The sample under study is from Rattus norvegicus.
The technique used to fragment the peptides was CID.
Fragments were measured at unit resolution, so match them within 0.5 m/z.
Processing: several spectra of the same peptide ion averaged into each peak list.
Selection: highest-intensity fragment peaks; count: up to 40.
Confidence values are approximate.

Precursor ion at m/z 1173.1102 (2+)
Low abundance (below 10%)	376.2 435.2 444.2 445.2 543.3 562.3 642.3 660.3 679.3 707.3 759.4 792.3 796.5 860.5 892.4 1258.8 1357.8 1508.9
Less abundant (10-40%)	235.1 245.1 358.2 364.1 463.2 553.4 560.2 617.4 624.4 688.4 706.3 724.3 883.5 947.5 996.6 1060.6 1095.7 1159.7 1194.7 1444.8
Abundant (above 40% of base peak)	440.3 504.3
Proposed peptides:
1) SM[Oxidation]EVNFLSYVVLSTAALPM[Oxidation]LK (prob. 0.99)
Modifications: oxidation on M2 and oxidation on M19
Molecular formula: C106H173N23O32S2
Share of listed intensity explained: 54%
Backbone bonds with an ion: 14 of 20
Source protein: 11-beta-hydroxysteroid dehydrogenase 1 (Hsd11b1, P16232)
Species: Rattus norvegicus
Fragment matches:
b2: 235.1
b3: 364.1
a4: 435.2
b4: 463.2
y4: 504.3
b5-NH3: 560.2
y5: 617.4
y6: 688.4
b6-H2O: 706.3
b6: 724.3
y7: 759.4
y8: 860.5
y9: 947.5
y10: 1060.6
y11: 1159.7
y12: 1258.8
y14: 1508.9